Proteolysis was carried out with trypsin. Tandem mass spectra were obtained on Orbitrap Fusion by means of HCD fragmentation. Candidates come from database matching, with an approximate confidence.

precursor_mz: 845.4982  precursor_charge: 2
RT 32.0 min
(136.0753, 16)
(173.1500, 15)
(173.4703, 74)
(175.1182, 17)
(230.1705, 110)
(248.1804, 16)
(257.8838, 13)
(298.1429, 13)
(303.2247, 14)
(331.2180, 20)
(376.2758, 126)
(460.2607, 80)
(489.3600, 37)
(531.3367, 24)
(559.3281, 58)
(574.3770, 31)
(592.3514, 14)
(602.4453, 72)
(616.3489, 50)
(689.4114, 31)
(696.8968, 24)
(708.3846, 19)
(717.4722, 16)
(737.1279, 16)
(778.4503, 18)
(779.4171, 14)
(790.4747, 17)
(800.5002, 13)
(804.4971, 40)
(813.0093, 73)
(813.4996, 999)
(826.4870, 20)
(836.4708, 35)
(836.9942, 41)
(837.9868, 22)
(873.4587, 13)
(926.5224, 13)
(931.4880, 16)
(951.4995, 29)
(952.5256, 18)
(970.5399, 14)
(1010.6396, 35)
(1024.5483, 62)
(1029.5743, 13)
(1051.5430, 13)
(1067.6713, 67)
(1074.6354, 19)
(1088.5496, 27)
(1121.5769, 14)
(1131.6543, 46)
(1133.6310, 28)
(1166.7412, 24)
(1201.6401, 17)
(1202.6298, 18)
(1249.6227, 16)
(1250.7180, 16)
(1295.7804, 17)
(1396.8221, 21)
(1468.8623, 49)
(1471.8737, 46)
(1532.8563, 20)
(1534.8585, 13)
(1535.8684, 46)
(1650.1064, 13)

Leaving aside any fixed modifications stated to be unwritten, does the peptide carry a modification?
Yes, list a TMT 6/10/11-plex tag on the N-terminus, oxidation on M7 and a TMT 6/10/11-plex tag on K11.

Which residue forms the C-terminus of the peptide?
Lysine (K).

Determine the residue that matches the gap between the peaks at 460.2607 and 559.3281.
It works out to 99.0674, which fits valine (V) (residue mass 99.0684).

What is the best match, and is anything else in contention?
1) [TMT6plex]-TEVGPLM[Oxidation]DLLK[TMT6plex], 99%

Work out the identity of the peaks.
813.4996 = precursor-CH4SO++, 376.2758 = y1, 230.1705 = tag ion, 460.2607 = b2, 602.4453 = y3, 1067.6713 = y8-CH4SO, 1024.5483 = b8-CH4SO, 559.3281 = b3, 616.3489 = b4, 1131.6543 = y8, 489.3600 = y2, 1010.6396 = y7-CH4SO, 1088.5496 = b8, 1166.7412 = y9-CH4SO, 531.3367 = a3, 826.4870 = b6, 331.2180 = b1, 1074.6354 = y7, 1295.7804 = y10-CH4SO, 1201.6401 = b9, 717.4722 = y4, 1250.7180 = b10-CH4SO, 303.2247 = a1

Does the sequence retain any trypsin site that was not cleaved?
Zero.